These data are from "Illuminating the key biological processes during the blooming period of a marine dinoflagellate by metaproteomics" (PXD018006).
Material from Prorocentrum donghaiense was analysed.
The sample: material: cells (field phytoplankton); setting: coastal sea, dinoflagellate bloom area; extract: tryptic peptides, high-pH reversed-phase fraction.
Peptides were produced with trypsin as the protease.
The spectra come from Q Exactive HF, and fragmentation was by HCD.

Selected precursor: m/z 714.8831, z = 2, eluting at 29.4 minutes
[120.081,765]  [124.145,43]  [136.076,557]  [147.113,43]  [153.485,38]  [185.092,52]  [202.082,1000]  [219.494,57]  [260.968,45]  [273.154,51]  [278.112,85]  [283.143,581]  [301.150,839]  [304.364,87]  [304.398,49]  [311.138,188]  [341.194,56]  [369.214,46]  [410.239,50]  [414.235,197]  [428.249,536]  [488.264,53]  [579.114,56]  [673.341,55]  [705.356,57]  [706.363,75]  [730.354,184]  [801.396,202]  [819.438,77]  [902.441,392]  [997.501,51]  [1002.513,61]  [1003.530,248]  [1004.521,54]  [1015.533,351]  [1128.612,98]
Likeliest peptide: SNVILTAGGGAFGHK (very high, 99%)
Mods: none
Precursor mass error: -0.3 ppm
Observed mass: 1427.752 Da
Peaks accounted for: {"b2": 202.082, "b3": 301.150, "Imm-F": 120.081, "b3-H2O": 283.143, "y10": 902.441, "y11": 1015.533, "y9": 801.396, "b4": 414.235, "y8": 730.354, "y12": 1128.612, "p-NH3^2": 706.363, "y3": 341.194, "y7": 673.341, "y4": 488.264, "a3": 273.154, "y1": 147.113}